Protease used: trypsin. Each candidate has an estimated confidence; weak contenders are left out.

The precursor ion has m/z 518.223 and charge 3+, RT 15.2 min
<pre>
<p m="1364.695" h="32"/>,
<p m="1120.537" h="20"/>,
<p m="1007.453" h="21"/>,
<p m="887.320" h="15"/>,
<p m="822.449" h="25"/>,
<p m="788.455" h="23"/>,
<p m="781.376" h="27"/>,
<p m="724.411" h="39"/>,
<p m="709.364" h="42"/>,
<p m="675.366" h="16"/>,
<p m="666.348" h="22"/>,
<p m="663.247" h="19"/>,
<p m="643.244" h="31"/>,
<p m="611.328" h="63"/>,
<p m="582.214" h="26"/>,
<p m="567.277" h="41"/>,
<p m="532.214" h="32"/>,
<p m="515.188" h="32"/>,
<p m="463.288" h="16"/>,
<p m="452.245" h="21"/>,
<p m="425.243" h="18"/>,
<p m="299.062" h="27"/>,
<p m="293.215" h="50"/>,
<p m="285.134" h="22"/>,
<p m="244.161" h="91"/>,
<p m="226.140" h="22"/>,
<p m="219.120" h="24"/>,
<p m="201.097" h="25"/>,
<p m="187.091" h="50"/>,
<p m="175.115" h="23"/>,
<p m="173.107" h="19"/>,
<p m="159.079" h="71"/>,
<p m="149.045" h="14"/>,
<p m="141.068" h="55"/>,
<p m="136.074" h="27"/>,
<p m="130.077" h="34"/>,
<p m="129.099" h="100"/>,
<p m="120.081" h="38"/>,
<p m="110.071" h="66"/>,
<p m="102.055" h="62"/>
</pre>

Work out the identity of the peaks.
* 102.055 = immonium E
* 110.071 = immonium H
* 120.081 = immonium F
* 285.134 = b2
* 452.245 = y4
* 515.188 = b4
* 567.277 = y5
* 643.244 = b5
* 666.348 = y6
* 781.376 = y7
* 887.320 = b7

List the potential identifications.
HFDDQEDVDSFAK
Match probability: 0.99
Other contenders: n/a

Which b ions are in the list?
b2, b4, b5 and b7.